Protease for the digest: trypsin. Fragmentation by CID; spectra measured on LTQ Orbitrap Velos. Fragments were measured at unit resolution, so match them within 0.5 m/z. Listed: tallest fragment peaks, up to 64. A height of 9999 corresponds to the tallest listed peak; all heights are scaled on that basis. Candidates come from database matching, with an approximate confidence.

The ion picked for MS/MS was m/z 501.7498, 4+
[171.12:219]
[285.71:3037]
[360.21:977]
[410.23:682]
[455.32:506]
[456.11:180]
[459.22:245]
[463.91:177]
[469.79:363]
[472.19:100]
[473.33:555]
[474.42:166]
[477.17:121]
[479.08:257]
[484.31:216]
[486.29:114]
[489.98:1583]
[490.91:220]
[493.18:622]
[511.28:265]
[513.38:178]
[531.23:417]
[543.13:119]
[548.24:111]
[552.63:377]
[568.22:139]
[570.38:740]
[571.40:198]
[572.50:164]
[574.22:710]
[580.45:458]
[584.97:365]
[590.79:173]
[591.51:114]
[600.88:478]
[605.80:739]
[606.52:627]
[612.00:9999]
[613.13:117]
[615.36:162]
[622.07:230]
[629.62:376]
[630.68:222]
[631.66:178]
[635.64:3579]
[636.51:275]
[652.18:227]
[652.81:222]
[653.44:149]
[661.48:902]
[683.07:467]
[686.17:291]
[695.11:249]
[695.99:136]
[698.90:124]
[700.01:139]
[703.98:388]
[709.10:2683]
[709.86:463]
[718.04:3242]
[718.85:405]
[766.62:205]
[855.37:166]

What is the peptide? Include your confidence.
GM(ox)TGYNPYVHAGGIPLGQR - very likely, 95%

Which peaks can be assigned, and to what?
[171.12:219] ?
[285.71:3037] y5++
[360.21:977] y3
[410.23:682] ?
[455.32:506] y4-H2O
[456.11:180] ?
[459.22:245] ?
[463.91:177] ?
[469.79:363] ?
[472.19:100] ?
[473.33:555] y4
[474.42:166] y4 13C
[477.17:121] ?
[479.08:257] ?
[484.31:216] ?
[486.29:114] ?
[489.98:1583] ?
[490.91:220] ?
[493.18:622] ?
[511.28:265] ?
[513.38:178] ?
[531.23:417] ?
[543.13:119] ?
[548.24:111] ?
[552.63:377] ?
[568.22:139] ?
[570.38:740] y5
[571.40:198] y5 13C
[572.50:164] ?
[574.22:710] ?
[580.45:458] ?
[584.97:365] ?
[590.79:173] ?
[591.51:114] ?
[600.88:478] ?
[605.80:739] ?
[606.52:627] ?
[612.00:9999] ?
[613.13:117] ?
[615.36:162] ?
[622.07:230] ?
[629.62:376] ?
[630.68:222] ?
[631.66:178] ?
[635.64:3579] ?
[636.51:275] ?
[652.18:227] ?
[652.81:222] ?
[653.44:149] ?
[661.48:902] b13++
[683.07:467] y13++
[686.17:291] ?
[695.11:249] ?
[695.99:136] ?
[698.90:124] ?
[700.01:139] ?
[703.98:388] ?
[709.10:2683] b14-H2O++
[709.86:463] ?
[718.04:3242] b14++
[718.85:405] ?
[766.62:205] b15++
[855.37:166] ?

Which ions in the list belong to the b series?
b13, b14 and b15.

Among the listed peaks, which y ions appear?
y3, y4, y5 and y13.